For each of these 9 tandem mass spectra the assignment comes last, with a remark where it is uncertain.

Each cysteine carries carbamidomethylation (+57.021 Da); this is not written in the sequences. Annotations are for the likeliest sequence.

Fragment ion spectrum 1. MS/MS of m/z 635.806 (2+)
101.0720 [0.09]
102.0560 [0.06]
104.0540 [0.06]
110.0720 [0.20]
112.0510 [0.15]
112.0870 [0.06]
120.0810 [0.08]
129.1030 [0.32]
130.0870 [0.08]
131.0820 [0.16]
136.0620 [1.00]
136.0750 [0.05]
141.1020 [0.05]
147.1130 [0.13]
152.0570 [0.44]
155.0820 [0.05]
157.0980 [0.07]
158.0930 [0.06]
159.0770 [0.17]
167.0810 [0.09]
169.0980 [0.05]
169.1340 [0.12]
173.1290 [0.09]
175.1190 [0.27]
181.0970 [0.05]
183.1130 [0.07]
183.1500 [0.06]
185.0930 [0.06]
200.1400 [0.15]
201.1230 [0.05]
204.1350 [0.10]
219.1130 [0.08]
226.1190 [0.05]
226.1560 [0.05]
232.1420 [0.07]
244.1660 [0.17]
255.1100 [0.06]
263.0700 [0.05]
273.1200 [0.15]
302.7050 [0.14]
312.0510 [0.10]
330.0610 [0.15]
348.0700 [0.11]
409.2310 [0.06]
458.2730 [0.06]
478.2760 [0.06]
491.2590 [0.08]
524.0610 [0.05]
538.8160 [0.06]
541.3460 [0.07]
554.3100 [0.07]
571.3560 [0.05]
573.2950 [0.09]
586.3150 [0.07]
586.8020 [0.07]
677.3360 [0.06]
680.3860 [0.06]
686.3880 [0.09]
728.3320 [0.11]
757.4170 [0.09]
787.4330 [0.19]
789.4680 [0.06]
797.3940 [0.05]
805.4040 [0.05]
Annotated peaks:
y1-H2O	129.10
y1-NH3	130.09
a2	131.08
y1	147.11
b2	159.08
y2	204.14
b3-H2O	255.11
b3	273.12
y6-H3PO4	573.30
y7-H3PO4	686.39
y8-H3PO4	787.43
Top hit: SANITIS[Phospho]NSVGK (prob. 60%); else SANITISNS[Phospho]VGK (prob. 35%)
Localization is not certain.
Protein match: non-chaperonin molecular chaperone ATPase (hsp70-2, Q7RW06); Measured neutral mass: 1269.597 Da

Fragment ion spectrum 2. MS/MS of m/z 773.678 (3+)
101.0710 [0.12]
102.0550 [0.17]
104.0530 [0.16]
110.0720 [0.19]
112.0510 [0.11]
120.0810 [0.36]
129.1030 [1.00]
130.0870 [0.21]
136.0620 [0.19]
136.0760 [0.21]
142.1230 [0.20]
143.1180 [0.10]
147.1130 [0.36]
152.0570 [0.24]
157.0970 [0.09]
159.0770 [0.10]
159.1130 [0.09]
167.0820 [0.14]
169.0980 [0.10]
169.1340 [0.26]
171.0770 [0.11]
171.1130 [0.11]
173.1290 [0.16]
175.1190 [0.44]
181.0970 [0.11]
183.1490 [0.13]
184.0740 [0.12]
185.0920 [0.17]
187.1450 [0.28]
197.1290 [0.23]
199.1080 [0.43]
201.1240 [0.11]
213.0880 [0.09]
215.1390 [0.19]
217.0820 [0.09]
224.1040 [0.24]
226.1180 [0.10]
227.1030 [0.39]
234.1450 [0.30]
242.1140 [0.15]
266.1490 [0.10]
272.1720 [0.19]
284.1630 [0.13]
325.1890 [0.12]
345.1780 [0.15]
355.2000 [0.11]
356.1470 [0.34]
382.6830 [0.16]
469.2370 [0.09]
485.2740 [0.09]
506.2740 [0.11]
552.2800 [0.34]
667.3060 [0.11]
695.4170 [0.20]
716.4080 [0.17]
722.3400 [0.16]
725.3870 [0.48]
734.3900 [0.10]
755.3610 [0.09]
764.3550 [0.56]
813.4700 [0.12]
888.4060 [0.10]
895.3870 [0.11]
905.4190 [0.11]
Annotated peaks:
imm(Q)	101.07
imm(E)	102.06
imm(M)	104.05
imm(F)	120.08
b2	159.08
y1	175.12
y3^2	226.12
b3-H2O	242.11
KDT internal	345.18
b4-H2O	355.20
y6^2	382.68
y4	552.28
y5	667.31
y6	764.36
y7	895.39
Top hit: ASTIQS[Phospho]PVKDTSEMPDTFER (prob. 35%); else ASTIQSPVKDTS[Phospho]EMPDTFER (prob. 30%); else ASTIQSPVKDT[Phospho]SEMPDTFER (prob. 15%); else AST[Phospho]IQSPVKDTSEMPDTFER (prob. 5%)
Localization is not certain.
Protein match: VPS9 domain-containing protein (NCU06435, U9W2R8); Measured neutral mass: 2318.012 Da

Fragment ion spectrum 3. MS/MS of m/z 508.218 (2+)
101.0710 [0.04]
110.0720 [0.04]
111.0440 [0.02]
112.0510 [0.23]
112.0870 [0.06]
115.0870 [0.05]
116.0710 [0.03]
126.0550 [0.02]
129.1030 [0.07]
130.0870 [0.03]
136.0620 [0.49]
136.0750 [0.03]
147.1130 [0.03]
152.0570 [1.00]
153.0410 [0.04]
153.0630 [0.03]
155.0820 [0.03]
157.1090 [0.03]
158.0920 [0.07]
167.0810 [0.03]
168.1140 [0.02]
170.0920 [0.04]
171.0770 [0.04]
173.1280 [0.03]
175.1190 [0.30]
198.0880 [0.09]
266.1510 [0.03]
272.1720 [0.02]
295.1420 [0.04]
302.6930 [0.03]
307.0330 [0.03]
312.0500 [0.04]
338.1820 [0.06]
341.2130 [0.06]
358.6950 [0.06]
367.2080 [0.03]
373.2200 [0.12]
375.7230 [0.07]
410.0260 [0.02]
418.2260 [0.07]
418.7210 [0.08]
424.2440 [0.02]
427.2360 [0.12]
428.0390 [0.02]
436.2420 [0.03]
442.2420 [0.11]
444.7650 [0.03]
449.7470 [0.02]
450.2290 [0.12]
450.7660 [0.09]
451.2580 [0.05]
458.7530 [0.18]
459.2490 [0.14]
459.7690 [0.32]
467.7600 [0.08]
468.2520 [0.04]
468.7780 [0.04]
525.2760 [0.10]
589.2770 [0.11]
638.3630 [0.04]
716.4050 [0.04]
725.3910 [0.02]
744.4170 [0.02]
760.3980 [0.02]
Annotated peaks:
a1	101.07
imm(R-NH3)	112.09
y1-H2O	157.11
y1-NH3	158.09
y1	175.12
b2-H2O	198.09
y5-H3PO4^2	295.14
y3	373.22
y4-H3PO4	442.24
y5-H3PO4	589.28
Top hit: QSIM[Oxidation]S[Phospho]PTR (prob. 99%)
Elemental formula: C37H67N12O17PS; Protein match: Erythromycin esterase (NCU00222, U9W362); Measured neutral mass: 1014.421 Da; Residues whose order the peaks leave open: Q1-S5, P6-T7

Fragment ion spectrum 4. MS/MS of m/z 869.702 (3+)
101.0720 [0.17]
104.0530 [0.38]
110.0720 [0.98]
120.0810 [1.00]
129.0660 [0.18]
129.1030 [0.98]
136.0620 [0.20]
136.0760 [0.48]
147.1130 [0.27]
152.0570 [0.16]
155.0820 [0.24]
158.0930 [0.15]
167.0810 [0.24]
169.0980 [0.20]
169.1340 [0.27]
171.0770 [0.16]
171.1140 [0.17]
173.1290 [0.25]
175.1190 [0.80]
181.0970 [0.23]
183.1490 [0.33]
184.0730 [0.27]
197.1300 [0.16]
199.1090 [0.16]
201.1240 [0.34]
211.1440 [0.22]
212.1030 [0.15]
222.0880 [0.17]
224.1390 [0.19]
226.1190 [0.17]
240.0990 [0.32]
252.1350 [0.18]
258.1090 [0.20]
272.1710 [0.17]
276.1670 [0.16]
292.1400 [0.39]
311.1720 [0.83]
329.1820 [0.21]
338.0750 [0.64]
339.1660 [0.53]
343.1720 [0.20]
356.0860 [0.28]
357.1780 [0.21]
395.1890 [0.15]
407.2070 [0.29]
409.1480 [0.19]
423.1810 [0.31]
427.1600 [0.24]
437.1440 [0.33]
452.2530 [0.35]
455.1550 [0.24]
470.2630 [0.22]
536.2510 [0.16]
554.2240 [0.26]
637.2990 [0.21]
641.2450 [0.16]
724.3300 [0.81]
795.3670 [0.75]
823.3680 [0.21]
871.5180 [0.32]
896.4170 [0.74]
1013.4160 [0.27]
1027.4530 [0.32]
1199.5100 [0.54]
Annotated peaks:
imm(M)	104.05
imm(H)	110.07
y1-NH3	158.09
y1	175.12
b3-H3PO4	258.11
y2	276.17
PGH internal	292.14
b3-H2O	338.08
b3	356.09
b4-H3PO4	357.18
y3	407.21
PGHM internal	423.18
a4	427.16
b4-H2O	437.14
b4	455.16
b5-H3PO4	470.26
y4	536.25
PGHMM internal	554.22
y5	637.30
y6	724.33
y7	795.37
y8	896.42
y9	1027.45
y11	1199.51
Top hit: S[Phospho]STVIPGHMMSSIGDMTASTEMTR (prob. 45%); else SS[Phospho]TVIPGHMMSSIGDMTASTEMTR (prob. 45%); else SST[Phospho]VIPGHMMSSIGDMTASTEMTR (prob. 10%)
Localization is not certain.
Protein match: SPX domain-containing protein (NCU01540, Q7RWZ3); Measured neutral mass: 2606.084 Da

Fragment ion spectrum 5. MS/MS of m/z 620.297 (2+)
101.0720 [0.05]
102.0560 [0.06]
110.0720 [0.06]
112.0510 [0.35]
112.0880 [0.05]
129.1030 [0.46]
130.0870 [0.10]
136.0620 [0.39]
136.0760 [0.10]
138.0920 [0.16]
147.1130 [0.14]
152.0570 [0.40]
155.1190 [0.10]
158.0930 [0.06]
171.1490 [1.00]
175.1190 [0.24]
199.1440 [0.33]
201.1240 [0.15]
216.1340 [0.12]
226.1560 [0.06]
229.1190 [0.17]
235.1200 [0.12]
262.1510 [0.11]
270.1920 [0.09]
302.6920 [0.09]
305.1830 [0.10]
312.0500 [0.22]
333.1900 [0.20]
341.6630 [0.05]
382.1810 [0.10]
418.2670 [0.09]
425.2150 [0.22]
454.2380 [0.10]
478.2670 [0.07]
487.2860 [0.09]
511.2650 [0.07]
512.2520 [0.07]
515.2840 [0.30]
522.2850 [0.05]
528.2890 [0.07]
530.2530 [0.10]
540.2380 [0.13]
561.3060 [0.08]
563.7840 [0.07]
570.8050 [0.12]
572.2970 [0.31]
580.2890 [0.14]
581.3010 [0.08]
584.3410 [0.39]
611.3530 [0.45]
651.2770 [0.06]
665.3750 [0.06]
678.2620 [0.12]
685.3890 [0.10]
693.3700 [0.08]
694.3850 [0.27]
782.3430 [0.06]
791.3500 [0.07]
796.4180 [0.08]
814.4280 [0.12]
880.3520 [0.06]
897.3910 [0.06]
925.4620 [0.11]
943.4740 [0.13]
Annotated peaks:
imm(E)	102.06
y1-H2O	129.10
y1-NH3	130.09
y1	147.11
a2	171.15
b2	199.14
y3	305.18
y6^2	341.66
y4	418.27
y5-H3PO4	487.29
y6-H3PO4	584.34
y7-H3PO4	685.39
y8-H3PO4	814.43
y9-H3PO4	943.47
Top hit: VVEETPS[Phospho]LGTK (prob. 95%)
Elemental formula: C50H87N12O22P; Protein match: ER membrane protein (pkr1, Q7SE67); Measured neutral mass: 1238.579 Da; Residues whose order the peaks leave open: E3-T5, P6-S7, G9-T10

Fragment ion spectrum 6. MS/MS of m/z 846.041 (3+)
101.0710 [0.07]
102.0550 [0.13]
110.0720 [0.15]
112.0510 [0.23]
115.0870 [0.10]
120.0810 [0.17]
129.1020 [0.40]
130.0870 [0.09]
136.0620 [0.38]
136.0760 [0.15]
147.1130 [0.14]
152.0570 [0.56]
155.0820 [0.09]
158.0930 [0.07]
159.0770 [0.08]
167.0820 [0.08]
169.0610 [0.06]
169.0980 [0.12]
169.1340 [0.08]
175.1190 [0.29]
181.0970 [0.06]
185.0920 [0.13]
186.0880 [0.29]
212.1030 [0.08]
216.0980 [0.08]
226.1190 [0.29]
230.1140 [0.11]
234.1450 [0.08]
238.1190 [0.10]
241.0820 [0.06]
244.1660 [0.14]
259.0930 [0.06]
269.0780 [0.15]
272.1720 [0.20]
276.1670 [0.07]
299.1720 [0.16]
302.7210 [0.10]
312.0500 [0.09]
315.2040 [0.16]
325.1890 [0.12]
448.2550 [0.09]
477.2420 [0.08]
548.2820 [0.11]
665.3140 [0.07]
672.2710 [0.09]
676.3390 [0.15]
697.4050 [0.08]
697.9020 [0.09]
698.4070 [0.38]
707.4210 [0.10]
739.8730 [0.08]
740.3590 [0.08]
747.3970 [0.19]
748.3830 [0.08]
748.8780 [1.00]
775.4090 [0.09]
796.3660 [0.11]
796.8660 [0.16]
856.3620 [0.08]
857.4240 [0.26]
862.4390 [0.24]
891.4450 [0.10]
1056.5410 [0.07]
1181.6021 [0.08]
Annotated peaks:
imm(Q)	101.07
a2	158.09
b2-NH3	169.06
y1	175.12
b2	186.09
b3	299.17
y4	477.24
y5	548.28
y6	676.34
y7	775.41
y8	862.44
Top hit: GQLMASAATT[Phospho]PSS[Phospho]PTISVQASTNR (prob. 25%); else GQLMASAATTPSS[Phospho]PT[Phospho]ISVQASTNR (prob. 10%); else GQLMASAATTPS[Phospho]S[Phospho]PTISVQASTNR (prob. 10%); else GQLMAS[Phospho]AATTPSS[Phospho]PTISVQASTNR (prob. 5%)
Localization is not certain.
Measured neutral mass: 2535.101 Da

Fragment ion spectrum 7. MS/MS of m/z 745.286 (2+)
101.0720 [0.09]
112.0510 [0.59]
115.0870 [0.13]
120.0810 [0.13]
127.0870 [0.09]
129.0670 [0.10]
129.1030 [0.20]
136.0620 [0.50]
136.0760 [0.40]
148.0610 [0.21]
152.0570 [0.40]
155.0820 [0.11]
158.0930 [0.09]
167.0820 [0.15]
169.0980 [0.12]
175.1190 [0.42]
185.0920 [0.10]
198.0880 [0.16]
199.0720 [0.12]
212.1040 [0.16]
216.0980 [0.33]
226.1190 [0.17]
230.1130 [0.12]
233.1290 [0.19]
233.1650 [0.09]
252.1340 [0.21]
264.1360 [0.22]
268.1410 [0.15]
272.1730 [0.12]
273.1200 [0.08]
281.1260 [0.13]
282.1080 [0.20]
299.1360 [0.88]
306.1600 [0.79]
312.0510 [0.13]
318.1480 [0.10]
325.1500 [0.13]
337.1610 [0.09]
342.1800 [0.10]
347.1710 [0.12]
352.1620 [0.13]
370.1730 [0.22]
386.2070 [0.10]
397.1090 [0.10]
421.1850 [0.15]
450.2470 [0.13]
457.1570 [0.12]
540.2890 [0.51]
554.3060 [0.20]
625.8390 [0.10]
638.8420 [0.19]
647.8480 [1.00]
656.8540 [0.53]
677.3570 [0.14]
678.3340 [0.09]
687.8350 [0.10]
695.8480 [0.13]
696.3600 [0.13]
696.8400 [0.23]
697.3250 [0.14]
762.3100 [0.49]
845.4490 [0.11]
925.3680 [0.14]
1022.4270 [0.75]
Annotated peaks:
imm(Y)	136.08
y1-NH3	158.09
y1	175.12
b2-H2O	198.09
b2-NH3	199.07
b2	216.10
b3-H3PO4	299.14
y2	306.16
b4-H3PO4	370.17
b3	397.11
y3	421.19
PEDD internal	457.16
y6	762.31
y7	925.37
y8	1022.43
Top hit: TNT[Phospho]APYPEDDMR (prob. 98%)
Elemental formula: C58H89N16O26PS; Protein match: Chitin synthase regulator 3 (NCU02351, V5IML5); Measured neutral mass: 1488.557 Da; Residues whose order the peaks leave open: T1-N2, P7-D9

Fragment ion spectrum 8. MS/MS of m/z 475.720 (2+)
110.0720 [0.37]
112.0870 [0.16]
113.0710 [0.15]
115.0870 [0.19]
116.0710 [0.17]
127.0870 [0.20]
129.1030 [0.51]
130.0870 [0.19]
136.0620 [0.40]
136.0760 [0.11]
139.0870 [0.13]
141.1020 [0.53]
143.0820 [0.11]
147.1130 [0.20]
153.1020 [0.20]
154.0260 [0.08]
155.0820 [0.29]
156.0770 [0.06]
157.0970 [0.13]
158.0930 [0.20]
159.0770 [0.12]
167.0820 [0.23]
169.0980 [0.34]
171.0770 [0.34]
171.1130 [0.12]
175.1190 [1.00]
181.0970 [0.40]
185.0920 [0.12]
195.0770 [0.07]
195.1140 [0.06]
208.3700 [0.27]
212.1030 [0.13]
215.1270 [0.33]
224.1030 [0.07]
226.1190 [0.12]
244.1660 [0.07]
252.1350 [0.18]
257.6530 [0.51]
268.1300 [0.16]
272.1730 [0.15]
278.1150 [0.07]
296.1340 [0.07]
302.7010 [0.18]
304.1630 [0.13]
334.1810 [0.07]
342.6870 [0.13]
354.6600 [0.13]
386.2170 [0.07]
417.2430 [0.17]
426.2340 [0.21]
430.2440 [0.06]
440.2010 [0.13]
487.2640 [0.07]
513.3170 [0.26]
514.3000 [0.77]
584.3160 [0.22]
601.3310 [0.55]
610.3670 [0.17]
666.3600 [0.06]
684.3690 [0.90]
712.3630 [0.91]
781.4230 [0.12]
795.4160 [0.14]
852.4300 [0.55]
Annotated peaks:
imm(R-NH3)	112.09
a2	141.10
y1-NH3	158.09
b2	169.10
y1	175.12
b3-H3PO4	252.14
y4^2	257.65
y2	304.16
y6-H3PO4^2	342.69
y3	417.24
y7^2	440.20
y4	514.30
y5	601.33
y6-H3PO4	684.37
y7-H3PO4	781.42
Top hit: APT[Phospho]SPIER (prob. 90%); else APTS[Phospho]PIER (prob. 10%)
Localization is not certain.
Elemental formula: C37H64N11O16P; Protein match: N-alpha-acetyltransferase 40 (NCU06037, Q7S4E8); Measured neutral mass: 949.425 Da; Residues whose order the peaks leave open: none

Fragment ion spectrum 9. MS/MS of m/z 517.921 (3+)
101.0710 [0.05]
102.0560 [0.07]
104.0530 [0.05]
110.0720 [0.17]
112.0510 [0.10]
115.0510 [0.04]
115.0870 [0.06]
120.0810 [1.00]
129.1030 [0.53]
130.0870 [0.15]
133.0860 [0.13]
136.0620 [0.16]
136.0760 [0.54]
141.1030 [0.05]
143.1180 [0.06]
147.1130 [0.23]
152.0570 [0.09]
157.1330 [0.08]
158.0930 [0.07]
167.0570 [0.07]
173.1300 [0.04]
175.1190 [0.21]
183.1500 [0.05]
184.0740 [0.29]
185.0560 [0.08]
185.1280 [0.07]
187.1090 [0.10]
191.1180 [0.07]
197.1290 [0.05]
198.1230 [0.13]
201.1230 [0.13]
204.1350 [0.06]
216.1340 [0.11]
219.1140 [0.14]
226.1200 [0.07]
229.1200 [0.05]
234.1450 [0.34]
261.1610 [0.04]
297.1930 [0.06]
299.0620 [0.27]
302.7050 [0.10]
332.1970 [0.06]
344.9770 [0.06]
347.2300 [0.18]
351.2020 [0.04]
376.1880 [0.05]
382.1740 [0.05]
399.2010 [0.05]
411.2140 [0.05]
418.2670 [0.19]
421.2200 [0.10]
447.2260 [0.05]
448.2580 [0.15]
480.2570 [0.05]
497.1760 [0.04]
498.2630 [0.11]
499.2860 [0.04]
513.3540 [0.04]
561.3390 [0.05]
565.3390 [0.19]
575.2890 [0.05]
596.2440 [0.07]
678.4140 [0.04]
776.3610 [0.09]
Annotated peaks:
imm(F)	120.08
y1-H2O	129.10
y1-NH3	130.09
imm(Y)	136.08
y1	147.11
AL-CO internal	157.13
b2-H3PO4	184.07
AL internal	185.13
FA-CO internal	191.12
y4-NH3^2	201.12
y2-H2O	216.13
FA internal	219.11
DI internal	229.12
y2	234.15
IF internal	261.16
IFA internal	332.20
y3	347.23
DIF internal	376.19
b4-H3PO4	399.20
y4	418.27
DIFA internal	447.23
b4	497.18
b5-H3PO4	498.26
y5	565.34
b5	596.24
y6	678.41
b7-H3PO4	776.36
Top hit: S[Phospho]NSKVYDIFALSK (prob. 55%); else SNS[Phospho]KVYDIFALSK (prob. 45%)
Localization is not certain.
Protein match: Stress activated MAP kinase interacting protein Sin1 (NCU00324, Q7RZP0); Measured neutral mass: 1550.741 Da

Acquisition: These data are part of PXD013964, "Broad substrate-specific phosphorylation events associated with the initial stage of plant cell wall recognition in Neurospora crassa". The analysed material came from Neurospora crassa. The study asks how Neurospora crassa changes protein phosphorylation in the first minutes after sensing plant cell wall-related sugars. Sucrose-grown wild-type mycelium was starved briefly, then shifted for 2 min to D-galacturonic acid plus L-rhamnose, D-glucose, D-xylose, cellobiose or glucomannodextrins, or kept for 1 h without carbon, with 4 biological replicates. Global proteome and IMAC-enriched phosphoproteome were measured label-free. Proteins were digested with trypsin. Run on Q Exactive.